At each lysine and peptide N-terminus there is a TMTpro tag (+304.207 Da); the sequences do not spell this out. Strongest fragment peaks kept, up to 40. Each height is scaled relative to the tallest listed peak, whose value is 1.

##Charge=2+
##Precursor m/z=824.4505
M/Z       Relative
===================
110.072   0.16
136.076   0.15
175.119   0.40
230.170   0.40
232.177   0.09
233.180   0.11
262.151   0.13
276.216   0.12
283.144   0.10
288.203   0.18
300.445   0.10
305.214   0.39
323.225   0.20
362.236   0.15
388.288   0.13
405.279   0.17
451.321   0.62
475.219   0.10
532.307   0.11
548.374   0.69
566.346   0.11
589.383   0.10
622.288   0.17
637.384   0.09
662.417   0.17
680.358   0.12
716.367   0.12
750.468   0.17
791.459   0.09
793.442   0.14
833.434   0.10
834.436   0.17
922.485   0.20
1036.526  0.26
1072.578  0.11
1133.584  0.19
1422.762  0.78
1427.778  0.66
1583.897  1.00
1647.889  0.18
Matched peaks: imm Y 136.076, whole tag 305.214, y(1) 451.321, y(2) 548.374, y(3) 662.417, b(3)-CH4SO 680.358, a(3) 716.367, y(4) 791.459, b(4)-CH4SO 793.442, b(5)-CH4SO 922.485, b(6)-CH4SO 1036.526, b(7)-CH4SO 1133.584, p 1647.889
Best candidate: M[Oxidation]EYLENPK
Est. probability: 99%
Modified residues: oxidation on M1 | Precursor error: +1.8 ppm | Share of listed intensity explained: 35% | Measured neutral mass: 1646.886 Da | Termini: one end was not made by the enzyme

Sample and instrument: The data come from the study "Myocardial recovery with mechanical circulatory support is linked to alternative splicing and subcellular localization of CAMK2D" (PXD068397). The sample under study is from Homo sapiens. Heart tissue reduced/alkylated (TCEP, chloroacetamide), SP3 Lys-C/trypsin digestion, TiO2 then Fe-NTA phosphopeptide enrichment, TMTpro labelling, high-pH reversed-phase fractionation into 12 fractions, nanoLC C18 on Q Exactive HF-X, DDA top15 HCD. The enzyme used for digestion was trypsin. The instrument was Q Exactive HF-X. Processing: isotope clusters collapsed and converted to charge 1; other peaks left as measured.